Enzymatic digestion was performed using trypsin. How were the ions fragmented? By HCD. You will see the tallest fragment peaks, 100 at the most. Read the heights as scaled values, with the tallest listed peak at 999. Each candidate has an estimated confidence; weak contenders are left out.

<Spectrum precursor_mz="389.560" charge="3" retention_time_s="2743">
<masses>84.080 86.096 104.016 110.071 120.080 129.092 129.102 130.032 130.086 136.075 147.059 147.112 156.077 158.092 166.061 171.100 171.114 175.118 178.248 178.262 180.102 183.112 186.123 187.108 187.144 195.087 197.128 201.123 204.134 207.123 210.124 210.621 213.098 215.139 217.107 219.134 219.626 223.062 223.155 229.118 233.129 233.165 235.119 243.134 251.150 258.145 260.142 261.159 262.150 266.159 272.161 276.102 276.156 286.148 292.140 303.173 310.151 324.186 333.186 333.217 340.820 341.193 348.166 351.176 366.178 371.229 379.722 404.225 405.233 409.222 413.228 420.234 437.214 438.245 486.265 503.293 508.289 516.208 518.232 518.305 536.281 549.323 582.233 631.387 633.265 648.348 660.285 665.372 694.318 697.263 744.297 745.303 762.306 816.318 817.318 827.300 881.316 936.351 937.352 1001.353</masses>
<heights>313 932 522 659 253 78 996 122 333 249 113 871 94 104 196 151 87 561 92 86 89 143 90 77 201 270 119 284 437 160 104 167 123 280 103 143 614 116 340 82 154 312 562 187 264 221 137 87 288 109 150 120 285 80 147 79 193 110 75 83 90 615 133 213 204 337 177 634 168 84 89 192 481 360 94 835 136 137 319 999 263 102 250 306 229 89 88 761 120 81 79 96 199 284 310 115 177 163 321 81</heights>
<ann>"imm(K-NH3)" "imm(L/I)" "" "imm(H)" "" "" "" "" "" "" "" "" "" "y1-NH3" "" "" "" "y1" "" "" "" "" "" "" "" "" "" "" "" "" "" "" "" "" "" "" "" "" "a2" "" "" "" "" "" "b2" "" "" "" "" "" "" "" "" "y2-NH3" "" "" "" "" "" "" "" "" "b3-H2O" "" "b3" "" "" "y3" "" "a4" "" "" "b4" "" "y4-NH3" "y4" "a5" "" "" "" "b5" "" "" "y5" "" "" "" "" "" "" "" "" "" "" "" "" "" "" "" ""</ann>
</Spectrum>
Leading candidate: HIDAVKVTQR, 0.99
Modifications: none; Formula: C50H87N17O15; Calculated monoisotopic mass: 1165.6568 Da; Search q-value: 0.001; Measured neutral mass: 1165.658 Da; Stretches of unproven order: H1-I2, T8-Q9